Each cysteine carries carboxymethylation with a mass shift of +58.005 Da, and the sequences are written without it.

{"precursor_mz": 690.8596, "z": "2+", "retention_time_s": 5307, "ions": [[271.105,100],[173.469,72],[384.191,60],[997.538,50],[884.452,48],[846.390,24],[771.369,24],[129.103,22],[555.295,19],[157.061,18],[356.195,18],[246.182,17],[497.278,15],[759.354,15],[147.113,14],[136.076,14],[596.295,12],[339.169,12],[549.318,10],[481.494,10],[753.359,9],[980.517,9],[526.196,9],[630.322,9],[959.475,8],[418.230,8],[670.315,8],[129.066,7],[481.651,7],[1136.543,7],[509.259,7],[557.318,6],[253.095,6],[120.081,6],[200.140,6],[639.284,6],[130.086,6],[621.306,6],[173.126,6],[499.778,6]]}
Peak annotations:
147.11,y1 +K
246.18,y2 +V
418.23,y4 +GD
555.30,y5 +H
670.32,y6 +D
771.37,y7 +T
884.45,y8 +L
997.54,y9 +L
157.06,b2 +[Formyl]-GA
271.11,b3 +N
384.19,b4 +I
497.28,b5 +L
129.10,y1-H2O
130.09,y1-NH3
753.36,y7-H2O
980.52,y9-NH3
253.10,b3-H2O
129.07,a2
356.20,a4
Proposed peptides:
- [Formyl]-GANILLTDHGDVK	fairly confident, 85%
Formula: C59H97N17O21
Monoisotopic mass: 1379.7045 Da
Cleavages seen: 10 of 12
Source protein: Mitogen-activated protein kinase kinase kinase kinase 5 (MAP4K5, Q9Y4K4)
Measured neutral mass: 1379.705 Da
Order not fixed by the main ion series: G1-A2, G10-D11

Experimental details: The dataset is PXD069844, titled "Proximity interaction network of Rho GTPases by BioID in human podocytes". Organism: Homo sapiens. The digesting enzyme was trypsin. Instrument for these spectra: Orbitrap Fusion.